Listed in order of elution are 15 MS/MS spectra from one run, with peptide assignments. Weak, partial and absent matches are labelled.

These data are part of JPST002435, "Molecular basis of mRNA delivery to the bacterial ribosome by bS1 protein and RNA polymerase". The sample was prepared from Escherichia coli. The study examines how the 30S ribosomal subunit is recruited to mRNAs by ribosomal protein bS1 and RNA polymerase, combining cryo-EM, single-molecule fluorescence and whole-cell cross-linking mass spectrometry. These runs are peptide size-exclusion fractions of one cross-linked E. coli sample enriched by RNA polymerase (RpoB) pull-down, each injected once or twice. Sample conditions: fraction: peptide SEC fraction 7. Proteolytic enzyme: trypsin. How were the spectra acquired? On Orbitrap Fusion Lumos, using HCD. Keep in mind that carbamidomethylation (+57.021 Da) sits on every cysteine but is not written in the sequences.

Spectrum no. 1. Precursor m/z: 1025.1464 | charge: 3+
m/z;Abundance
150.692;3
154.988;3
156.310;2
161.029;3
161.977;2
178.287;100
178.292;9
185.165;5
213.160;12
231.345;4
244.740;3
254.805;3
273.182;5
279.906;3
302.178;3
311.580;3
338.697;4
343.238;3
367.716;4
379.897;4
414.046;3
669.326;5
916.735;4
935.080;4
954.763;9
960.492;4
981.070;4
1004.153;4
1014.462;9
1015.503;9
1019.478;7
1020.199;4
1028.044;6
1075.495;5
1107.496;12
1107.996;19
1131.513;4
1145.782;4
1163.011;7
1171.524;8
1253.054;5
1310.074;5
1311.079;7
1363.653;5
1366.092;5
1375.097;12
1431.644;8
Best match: LVIENYQGEGEMVTM[Oxidation]PNHPNKPEMGSR (confidence 50%); LVIENYQGEGEM[Oxidation]VTMPNHPNKPEMGSR (confidence 40%)
Measured neutral mass: 3072.417 Da
What each peak is (first sequence):
  1015.50 y9
  1363.65 y12 +PNH
  1014.46 y18^2
  1107.50 y20^2 +GE
  1171.52 y21^2 +Q
  1253.05 y22^2 +Y
  1310.07 y23^2 +N
  916.74 y24^3 +E
  213.16 b2 +LV
  1075.50 y20-64^2
  1163.01 y21-17^2
  1366.09 y24-17^2
  185.17 a2
  1019.48 parent-17^3
  1108.00 y20^2+i

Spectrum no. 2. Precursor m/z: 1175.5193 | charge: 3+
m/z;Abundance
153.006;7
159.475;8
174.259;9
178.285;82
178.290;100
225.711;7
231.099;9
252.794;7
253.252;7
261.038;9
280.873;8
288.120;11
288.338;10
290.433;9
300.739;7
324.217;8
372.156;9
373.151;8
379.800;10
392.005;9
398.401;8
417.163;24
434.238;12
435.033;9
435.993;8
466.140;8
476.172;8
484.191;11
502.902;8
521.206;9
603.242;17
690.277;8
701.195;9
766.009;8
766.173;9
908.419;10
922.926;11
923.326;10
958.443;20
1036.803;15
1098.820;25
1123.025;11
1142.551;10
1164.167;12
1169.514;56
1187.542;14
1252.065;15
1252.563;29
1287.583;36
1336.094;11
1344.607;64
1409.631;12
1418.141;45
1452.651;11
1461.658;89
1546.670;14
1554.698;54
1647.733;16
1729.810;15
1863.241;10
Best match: TEGEWSFNAEETEVADSEENKNTDQHLATSR (confidence 99%)
Chemical formula: C145H218N42O61; Measured neutral mass: 3523.536 Da
What each peak is:
  434.24 y4
  1142.55 y10
  1729.81 y15
  922.93 y16^2 +D
  958.44 y17^2 +A
  1123.03 y20^2 +TEV
  1187.54 y21^2 +E
  1252.07 y22^2 +E
  1287.58 y23^2 +A
  1344.61 y24^2 +N
  1418.14 y25^2 +F
  1461.66 y26^2 +S
  1554.70 y27^2 +W
  1647.73 y29^2 +GE
  1098.82 y29^3
  231.10 b2 +TE
  288.12 b3 +G
  417.16 b4 +E
  603.24 b5 +W
  690.28 b6 +S
  1336.09 y24-17^2
  1409.63 y25-17^2
  1452.65 y26-18^2
  1169.51 parent-18^3
  373.15 GEW internal
  1252.56 y22^2+i

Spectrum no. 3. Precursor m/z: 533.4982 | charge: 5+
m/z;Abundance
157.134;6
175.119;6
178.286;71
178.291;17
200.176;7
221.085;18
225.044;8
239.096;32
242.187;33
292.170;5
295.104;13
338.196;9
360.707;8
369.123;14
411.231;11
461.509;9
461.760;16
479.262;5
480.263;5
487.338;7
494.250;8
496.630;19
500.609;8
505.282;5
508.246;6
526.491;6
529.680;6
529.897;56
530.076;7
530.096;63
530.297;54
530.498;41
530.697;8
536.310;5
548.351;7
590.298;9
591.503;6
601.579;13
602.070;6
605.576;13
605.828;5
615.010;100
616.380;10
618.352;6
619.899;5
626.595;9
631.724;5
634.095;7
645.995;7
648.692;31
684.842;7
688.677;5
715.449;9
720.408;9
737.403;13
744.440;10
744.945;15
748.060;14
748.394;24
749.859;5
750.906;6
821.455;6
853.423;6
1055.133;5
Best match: IIHDLQTPEEPHSAPGILVEALKR (confidence 90%)
Chemical formula: C119H195N33O36; Measured neutral mass: 2662.455 Da
What each peak is:
  175.12 y1 +R
  487.34 y4 +ALK
  616.38 y5 +E
  715.45 y6 +V
  548.35 y10^2
  744.44 y14^2
  496.63 y14^3
  615.01 y17^3 +PEE
  648.69 y18^3 +T
  479.26 b4
  720.41 b6 +LQ
  360.71 b6^2
  821.46 b7 +T
  411.23 b7^2
  853.42 b16-17^2
  529.90 parent-18^5
  530.10 parent-17^5
  530.30 parent-17^5+i
  530.50 parent-17^5+2i
  530.70 parent-17^5+3i
  744.95 y14^2+i

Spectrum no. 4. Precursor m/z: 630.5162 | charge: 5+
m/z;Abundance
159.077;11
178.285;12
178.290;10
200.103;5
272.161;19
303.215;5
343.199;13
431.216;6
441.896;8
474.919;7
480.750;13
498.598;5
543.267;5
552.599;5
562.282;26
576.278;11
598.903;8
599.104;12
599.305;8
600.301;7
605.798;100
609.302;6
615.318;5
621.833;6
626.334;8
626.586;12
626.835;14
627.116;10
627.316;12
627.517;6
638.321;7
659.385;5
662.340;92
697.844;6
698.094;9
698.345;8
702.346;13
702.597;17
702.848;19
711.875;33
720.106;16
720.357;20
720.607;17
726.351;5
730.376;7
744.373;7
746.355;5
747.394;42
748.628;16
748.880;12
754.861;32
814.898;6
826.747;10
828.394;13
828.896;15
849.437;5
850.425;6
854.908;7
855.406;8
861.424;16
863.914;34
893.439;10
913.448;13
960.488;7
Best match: SALAQEATQQHGTQGFAVLSYVYEHEKR (confidence 99%)
Chemical formula: C138H210N40O45; Measured neutral mass: 3147.545 Da
What each peak is:
  303.22 y2 +KR
  861.42 y6
  431.22 y6^2
  960.49 y7 +V
  480.75 y7^2
  562.28 y8^2 +Y
  605.80 y9^2 +S
  662.34 y10^2 +L
  441.90 y10^3
  711.88 y11^2 +V
  474.92 y11^3
  747.39 y12^2 +A
  498.60 y12^3
  849.44 y14^2 +GF
  826.75 y21^3
  850.43 y22^3 +A
  893.44 y23^3 +E
  598.90 y26^5 +LAQ
  159.08 b2 +SA
  272.16 b3 +L
  343.20 b4 +A
  600.30 b6 +QE
  726.35 b14^2
  754.86 b15^2 +G
  828.39 b16^2 +F
  863.91 b17^2 +A
  913.45 b18^2 +V
  854.91 b17-18^2
  855.41 b17-17^2
  627.12 parent-17^5
  200.10 AQ internal
  599.10 y26^5+i
  599.31 y26^5+2i
  627.32 parent-17^5+i
  627.52 parent-17^5+2i
  828.90 b16^2+i

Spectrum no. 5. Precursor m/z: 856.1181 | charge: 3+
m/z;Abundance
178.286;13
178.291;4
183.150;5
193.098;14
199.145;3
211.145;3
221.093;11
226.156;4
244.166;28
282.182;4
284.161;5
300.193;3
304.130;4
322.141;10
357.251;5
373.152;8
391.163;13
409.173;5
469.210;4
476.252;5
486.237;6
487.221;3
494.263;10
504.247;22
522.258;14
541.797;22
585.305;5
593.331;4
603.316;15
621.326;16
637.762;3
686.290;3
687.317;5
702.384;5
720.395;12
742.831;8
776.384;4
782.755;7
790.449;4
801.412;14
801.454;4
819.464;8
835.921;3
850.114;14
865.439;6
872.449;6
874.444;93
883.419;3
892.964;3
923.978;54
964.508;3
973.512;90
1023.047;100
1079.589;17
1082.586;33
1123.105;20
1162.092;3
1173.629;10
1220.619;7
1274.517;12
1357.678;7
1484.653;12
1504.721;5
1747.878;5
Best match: GYTSLVVVPVGHHSVEDFNATLPK (confidence 99%)
Chemical formula: C117H180N30O35; Measured neutral mass: 2565.332 Da
What each peak is:
  244.17 y2 +PK
  357.25 y3 +L
  790.45 y7
  1220.62 y11
  1357.68 y12 +H
  776.38 y14^2 +GH
  1747.88 y16 +PV
  874.44 y16^2
  923.98 y17^2 +V
  973.51 y18^2 +V
  1023.05 y19^2 +V
  1079.59 y20^2 +L
  1123.11 y21^2 +S
  1173.63 y22^2 +T
  782.76 y22^3
  221.09 b2 +GY
  322.14 b3 +T
  409.17 b4 +S
  522.26 b5 +L
  621.33 b6 +V
  720.40 b7 +V
  819.46 b8 +V
  1162.09 b22^2
  226.16 y2-18
  865.44 y16-18^2
  964.51 y18-18^2
  304.13 b3-18
  391.16 b4-18
  504.25 b5-18
  603.32 b6-18
  702.38 b7-18
  801.45 b8-18
  193.10 a2
  494.26 a5
  593.33 a6
  850.11 parent-18^3
  183.15 LP-28 internal
  199.15 VV internal
  211.15 LP internal
  282.18 SLV-18 internal
  300.19 SLV internal
Likely interfering peptide: IHLDASM[Oxidation]SCAGDPIPLAPETVAER, charge 3, m/z 856.08; its peaks: y7 801.41, y8 872.45, y10 1082.59, b12 1274.52, b14 1484.65

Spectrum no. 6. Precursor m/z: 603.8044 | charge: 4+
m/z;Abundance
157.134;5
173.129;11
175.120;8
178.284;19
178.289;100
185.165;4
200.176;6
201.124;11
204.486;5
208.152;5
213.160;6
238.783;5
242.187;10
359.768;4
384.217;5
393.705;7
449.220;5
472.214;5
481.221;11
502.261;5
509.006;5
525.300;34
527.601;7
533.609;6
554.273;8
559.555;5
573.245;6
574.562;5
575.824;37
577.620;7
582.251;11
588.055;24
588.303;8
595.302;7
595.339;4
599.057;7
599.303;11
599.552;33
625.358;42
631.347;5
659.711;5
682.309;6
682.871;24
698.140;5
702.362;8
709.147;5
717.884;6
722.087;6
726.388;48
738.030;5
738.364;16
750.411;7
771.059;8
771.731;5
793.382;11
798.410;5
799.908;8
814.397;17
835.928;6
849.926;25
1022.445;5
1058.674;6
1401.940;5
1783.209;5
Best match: SLTHLMMM[Oxidation]SDVTPIYFRPTR (confidence 90%)
Chemical formula: C106H170N28O30S3; Measured neutral mass: 2411.188 Da
What each peak is:
  175.12 y1 +R
  525.30 y8^2
  575.82 y9^2 +T
  384.22 y9^3
  625.36 y10^2 +V
  682.87 y11^2 +D
  726.39 y12^2 +S
  799.91 y13^2 +M[Oxidation]
  533.61 y13^3
  738.03 y18^3
  201.12 b2 +SL
  814.40 b7
  481.22 b8^2 +M[Oxidation]
  582.25 b10^2 +SD
  682.31 b12^2 +VT
  472.21 b8-18^2
  573.25 b10-18^2
  173.13 a2
  599.30 parent-18^4
  599.55 parent-17^4

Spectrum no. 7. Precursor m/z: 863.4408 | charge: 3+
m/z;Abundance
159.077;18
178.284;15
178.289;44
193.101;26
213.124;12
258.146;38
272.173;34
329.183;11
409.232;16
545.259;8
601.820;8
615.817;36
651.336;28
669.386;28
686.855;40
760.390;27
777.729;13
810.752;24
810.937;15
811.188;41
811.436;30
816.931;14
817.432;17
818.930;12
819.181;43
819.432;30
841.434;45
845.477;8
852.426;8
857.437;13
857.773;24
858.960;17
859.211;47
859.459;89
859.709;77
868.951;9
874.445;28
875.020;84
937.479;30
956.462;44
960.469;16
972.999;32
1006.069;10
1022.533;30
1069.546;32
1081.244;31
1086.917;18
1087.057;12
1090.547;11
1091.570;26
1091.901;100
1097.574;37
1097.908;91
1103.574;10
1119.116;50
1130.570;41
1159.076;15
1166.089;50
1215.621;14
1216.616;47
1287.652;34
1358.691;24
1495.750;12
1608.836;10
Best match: SAVASEVAHQLHAAFLDGDFLHPR (confidence 99%)
Chemical formula: C116H174N34O34; Measured neutral mass: 2587.301 Da
What each peak is:
  272.17 y2 +PR
  409.23 y3 +H
  669.39 y5 +FL
  841.43 y7 +GD
  956.46 y8 +D
  1069.55 y9 +L
  1216.62 y10 +F
  1287.65 y11 +A
  1358.69 y12 +A
  1495.75 y13 +H
  1608.84 y14 +L
  868.95 y15^2 +Q
  937.48 y16^2 +H
  973.00 y17^2 +A
  1022.53 y18^2 +V
  1087.06 y19^2 +E
  1130.57 y20^2 +S
  1166.09 y21^2 +A
  777.73 y21^3
  1215.62 y22^2 +V
  810.75 y22^3
  159.08 b2 +SA
  258.15 b3 +V
  329.18 b4 +A
  545.26 b6 +SE
  852.43 b9 +VAH
  615.82 b12^2 +QLH
  651.34 b13^2 +A
  686.86 b14^2 +A
  760.39 b15^2 +F
  816.93 b16^2 +L
  874.45 b17^2 +D
  960.47 b19^2 +GD
  1090.55 b21^2 +FL
  1159.08 b22^2 +H
  857.44 parent-18^3
  857.77 parent-17^3
  817.43 b16^2+i

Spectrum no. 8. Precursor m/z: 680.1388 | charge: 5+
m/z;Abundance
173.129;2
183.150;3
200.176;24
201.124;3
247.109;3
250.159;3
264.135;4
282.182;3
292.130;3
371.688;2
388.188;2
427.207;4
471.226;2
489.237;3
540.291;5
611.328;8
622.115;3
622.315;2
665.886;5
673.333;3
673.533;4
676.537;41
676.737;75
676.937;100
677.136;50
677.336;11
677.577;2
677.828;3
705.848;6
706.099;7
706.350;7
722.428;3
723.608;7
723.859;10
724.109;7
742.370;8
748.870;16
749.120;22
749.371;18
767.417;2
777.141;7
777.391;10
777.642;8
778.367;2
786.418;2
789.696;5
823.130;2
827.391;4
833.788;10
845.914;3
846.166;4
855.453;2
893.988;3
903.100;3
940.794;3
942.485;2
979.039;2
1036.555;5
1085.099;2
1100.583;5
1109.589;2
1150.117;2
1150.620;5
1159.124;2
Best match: QYITALNIIHYMHDKYSYEASLMALHDR (confidence 90%)
Chemical formula: C153H230N40O44S2; Measured neutral mass: 3395.658 Da
What each peak is:
  427.21 y3 +HDR
  540.29 y4 +L
  611.33 y5 +A
  742.37 y6 +M
  371.69 y6^2
  855.45 y7 +L
  942.49 y8 +S
  778.37 y13^2
  789.70 y19^3
  827.39 y20^3 +I
  903.10 y22^3 +NI
  940.79 y23^3 +L
  292.13 b2 +QY
  388.19 b3-17
  489.24 b4-17
  786.42 b7-18
  1150.62 b10-17
  264.14 a2
  676.54 parent-18^5
  676.74 parent-17^5
  676.94 parent-17^5+i
  677.14 parent-17^5+2i
  677.34 parent-17^5+3i

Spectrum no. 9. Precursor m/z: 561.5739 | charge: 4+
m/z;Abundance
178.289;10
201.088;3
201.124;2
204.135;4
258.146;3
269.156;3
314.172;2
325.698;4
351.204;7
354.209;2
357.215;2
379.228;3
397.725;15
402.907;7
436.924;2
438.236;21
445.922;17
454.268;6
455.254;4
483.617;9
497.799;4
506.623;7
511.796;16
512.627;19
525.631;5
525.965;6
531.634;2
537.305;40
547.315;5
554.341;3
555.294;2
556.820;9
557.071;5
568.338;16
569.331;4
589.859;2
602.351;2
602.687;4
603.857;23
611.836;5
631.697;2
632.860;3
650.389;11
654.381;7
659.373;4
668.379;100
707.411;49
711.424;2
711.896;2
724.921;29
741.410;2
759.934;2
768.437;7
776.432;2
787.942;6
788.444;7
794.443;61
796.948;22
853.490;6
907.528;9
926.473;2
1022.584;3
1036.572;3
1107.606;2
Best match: LEVLAIQLAGM[Oxidation]PGLNGIPHVGK (confidence 60%)
Measured neutral mass: 2242.266 Da
What each peak is:
  204.14 y2 +GK
  537.31 y5 +PHV
  269.16 y5^2
  650.39 y6 +I
  325.70 y6^2
  707.41 y7 +G
  354.21 y7^2

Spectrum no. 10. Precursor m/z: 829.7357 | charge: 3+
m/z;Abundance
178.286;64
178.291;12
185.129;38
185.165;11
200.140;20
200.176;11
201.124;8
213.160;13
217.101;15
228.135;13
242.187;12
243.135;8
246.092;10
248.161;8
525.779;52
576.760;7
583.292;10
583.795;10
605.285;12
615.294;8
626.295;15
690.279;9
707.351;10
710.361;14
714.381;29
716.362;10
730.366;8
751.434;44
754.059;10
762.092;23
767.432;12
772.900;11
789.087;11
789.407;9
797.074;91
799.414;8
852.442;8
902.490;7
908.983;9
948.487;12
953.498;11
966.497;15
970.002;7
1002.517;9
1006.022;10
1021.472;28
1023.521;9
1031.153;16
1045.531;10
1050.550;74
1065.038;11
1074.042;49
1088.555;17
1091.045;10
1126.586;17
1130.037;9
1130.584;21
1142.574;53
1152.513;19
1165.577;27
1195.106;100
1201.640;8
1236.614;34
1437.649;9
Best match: IVMMSSVTGDMVADPGETAYALTK (confidence 90%)
Chemical formula: C106H175N25O37S3; Measured neutral mass: 2486.185 Da
What each peak is:
  248.16 y2 +TK
  767.43 y7
  953.50 y9 +GE
  1050.55 y10 +P
  525.78 y10^2
  1165.58 y11 +D
  583.29 y11^2
  1236.61 y12 +A
  213.16 b2 +IV
  1021.47 b10
  1152.51 b11 +M
  1437.65 b14 +VAD
  730.37 b7-18
  185.17 a2
  583.80 y11^2+i

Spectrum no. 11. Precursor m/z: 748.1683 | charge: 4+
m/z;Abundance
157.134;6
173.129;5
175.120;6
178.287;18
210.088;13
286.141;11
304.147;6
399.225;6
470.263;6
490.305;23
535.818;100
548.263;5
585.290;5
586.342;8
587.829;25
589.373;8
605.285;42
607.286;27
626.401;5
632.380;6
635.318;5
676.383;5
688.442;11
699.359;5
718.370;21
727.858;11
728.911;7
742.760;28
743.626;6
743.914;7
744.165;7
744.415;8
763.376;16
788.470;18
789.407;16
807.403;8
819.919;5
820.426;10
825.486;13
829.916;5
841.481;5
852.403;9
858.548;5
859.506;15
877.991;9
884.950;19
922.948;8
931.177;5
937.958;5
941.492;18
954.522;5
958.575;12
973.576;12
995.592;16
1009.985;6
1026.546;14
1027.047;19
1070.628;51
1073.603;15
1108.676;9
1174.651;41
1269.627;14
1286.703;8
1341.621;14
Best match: KAVVAAVDALGLLEEIKPHDLTVPYGDR (confidence 90%)
Chemical formula: C135H221N35O41; Measured neutral mass: 2988.644 Da
What each peak is:
  175.12 y1 +R
  607.29 y5
  304.15 y5^2
  807.40 y7 +TV
  1269.63 y11
  635.32 y11^2
  699.36 y12^2 +K
  820.43 y14^2 +EI
  884.95 y15^2 +E
  941.49 y16^2 +L
  1026.55 y18^2 +GL
  954.52 y27^3
  825.49 b9
  995.59 b11 +LG
  1108.68 b12 +L
  743.91 parent-17^4
  286.14 AVD internal
  399.23 VDAL internal
  744.17 parent-17^4+i
  744.42 parent-17^4+2i
  1027.05 y18^2+i

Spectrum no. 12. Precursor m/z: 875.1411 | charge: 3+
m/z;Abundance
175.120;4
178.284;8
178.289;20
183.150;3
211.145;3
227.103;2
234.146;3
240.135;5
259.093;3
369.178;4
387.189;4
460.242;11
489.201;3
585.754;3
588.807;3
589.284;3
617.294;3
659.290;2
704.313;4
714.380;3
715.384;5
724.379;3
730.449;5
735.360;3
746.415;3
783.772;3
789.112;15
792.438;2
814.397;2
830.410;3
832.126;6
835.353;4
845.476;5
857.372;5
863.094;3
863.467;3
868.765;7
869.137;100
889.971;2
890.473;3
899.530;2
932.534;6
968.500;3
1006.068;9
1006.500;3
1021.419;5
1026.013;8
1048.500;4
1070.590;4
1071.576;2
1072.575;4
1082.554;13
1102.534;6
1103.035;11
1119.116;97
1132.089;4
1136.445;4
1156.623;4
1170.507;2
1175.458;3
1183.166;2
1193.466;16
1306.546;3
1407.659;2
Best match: EEKPEFDPILLRPVDDLELTVR (confidence 90%)
Chemical formula: C118H191N29O38; Measured neutral mass: 2622.401 Da
What each peak is:
  175.12 y1 +R
  730.45 y6
  845.48 y7 +D
  1156.62 y10 +PVD
  932.53 y16^2
  1006.07 y17^2 +F
  1070.59 y18^2 +E
  1119.12 y19^2 +P
  746.42 y19^3
  1183.17 y20^2 +K
  789.11 y20^3
  832.13 y21^3 +E
  259.09 b2 +EE
  387.19 b3 +K
  889.97 b15^2
  369.18 b3-18
  857.37 b7-18
  869.14 parent-18^3
  183.15 PI-28 internal
  211.15 PI internal
  227.10 PE internal
  489.20 PEFD internal
  890.47 b15^2+i

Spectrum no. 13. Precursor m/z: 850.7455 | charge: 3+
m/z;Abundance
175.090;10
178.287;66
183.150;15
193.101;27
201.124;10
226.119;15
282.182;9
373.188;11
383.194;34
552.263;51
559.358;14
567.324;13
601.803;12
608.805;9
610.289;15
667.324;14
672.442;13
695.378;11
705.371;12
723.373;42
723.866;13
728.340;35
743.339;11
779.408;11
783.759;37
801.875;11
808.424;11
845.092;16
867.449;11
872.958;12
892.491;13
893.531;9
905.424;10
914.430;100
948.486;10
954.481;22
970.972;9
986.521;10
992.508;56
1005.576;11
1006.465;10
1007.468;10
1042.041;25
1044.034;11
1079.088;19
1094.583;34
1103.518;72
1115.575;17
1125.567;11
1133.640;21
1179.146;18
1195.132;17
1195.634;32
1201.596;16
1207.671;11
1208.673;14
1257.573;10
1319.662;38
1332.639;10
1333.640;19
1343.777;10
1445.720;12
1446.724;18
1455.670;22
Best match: LGEYFLPQFPTGDMSTEDYLVK (confidence 90%)
Chemical formula: C118H172N24O37S; Measured neutral mass: 2549.215 Da
What each peak is:
  867.45 y7
  954.48 y8 +S
  1257.57 y11 +GDM
  1455.67 y13 +PT
  728.34 y13^2
  801.88 y14^2 +F
  914.43 y16^2 +PQ
  970.97 y17^2 +L
  610.29 b5
  723.37 b6 +L
  948.49 b8 +PQ
  905.42 y16-18^2
  1333.64 b12-17
  695.38 a6
  373.19 PQF internal
Likely interfering peptide: ESFHLM[Oxidation]VLDLMLPGEDGLSICR, charge 3, m/z 850.08; its peaks: y6 705.37, y9 1006.47, y10 1103.52, b10 1201.60, b11 1332.64, b12 1445.72

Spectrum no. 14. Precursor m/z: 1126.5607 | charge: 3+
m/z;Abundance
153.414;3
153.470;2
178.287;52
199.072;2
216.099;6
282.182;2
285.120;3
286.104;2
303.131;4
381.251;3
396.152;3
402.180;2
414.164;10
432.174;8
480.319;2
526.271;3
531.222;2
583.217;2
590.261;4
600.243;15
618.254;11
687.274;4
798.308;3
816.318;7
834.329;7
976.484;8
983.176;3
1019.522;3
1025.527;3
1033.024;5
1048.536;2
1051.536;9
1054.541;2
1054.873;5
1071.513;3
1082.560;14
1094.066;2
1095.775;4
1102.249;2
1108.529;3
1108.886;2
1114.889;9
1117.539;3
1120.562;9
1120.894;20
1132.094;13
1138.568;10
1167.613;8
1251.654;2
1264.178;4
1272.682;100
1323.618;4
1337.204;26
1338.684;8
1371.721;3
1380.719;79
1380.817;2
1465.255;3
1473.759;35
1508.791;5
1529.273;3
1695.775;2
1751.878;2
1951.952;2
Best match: ESSQWSEPLAVVIAENEGISLSPEHWEVVR (confidence 99%)
Chemical formula: C150H229N39O50; Measured neutral mass: 3376.660 Da
What each peak is:
  1051.54 y8
  526.27 y8^2
  1138.57 y9 +S
  1251.65 y10 +L
  1338.68 y11 +S
  1508.79 y13 +GI
  1751.88 y15 +NE
  1951.95 y17 +AE
  976.48 y17^2
  1033.02 y18^2 +I
  1082.56 y19^2 +V
  1132.09 y20^2 +V
  1167.61 y21^2 +A
  1272.68 y23^2 +PL
  1337.20 y24^2 +E
  1380.72 y25^2 +S
  1473.76 y26^2 +W
  1025.53 y27^3 +Q
  1054.54 y28^3 +S
  432.17 b4
  618.25 b5 +W
  834.33 b7 +SE
  1264.18 y23-17^2
  1371.72 y25-18^2
  1465.26 y26-17^2
  1529.27 y27-17^2
  199.07 b2-18
  286.10 b3-18
  414.16 b4-18
  600.24 b5-18
  687.27 b6-18
  816.32 b7-18
  590.26 a5
  1120.56 parent-18^3
  1120.89 parent-17^3
  216.10 SQ internal
  282.18 PLA internal
  285.12 SSQ-18 internal
  303.13 SSQ internal
  381.25 PLAV internal
  402.18 SQW internal
  480.32 PLAVV internal
  531.22 QWSE internal
  1054.87 y28^3+i

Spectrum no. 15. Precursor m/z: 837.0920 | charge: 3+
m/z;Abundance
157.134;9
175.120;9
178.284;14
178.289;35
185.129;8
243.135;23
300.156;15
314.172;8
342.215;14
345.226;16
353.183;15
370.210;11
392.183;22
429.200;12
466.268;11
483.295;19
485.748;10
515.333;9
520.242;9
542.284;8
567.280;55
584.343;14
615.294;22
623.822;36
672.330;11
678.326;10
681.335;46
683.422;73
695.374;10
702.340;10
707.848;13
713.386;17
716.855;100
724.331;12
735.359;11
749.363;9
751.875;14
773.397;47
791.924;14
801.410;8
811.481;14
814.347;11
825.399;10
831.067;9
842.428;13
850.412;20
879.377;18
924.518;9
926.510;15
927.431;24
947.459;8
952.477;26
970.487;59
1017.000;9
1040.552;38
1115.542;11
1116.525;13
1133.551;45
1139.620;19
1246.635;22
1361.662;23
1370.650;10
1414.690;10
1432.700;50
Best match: FGDSYMLIGSWLVNDQPAGIGIR (confidence 90%)
Chemical formula: C114H173N29O33S; Measured neutral mass: 2508.254 Da
What each peak is:
  175.12 y1 +R
  345.23 y3 +GI
  515.33 y5 +GI
  683.42 y7 +PA
  342.22 y7^2
  811.48 y8 +Q
  926.51 y9 +D
  1040.55 y10 +N
  1139.62 y11 +V
  791.92 y15^2
  814.35 b7
  927.43 b8 +I
  1370.65 b12
Likely interfering peptide: NLCNIPCSALLSSDITASVNCAK, charge 3, m/z 836.74; its peaks: b5 615.29, y6 678.33, y7 749.36, y8 850.41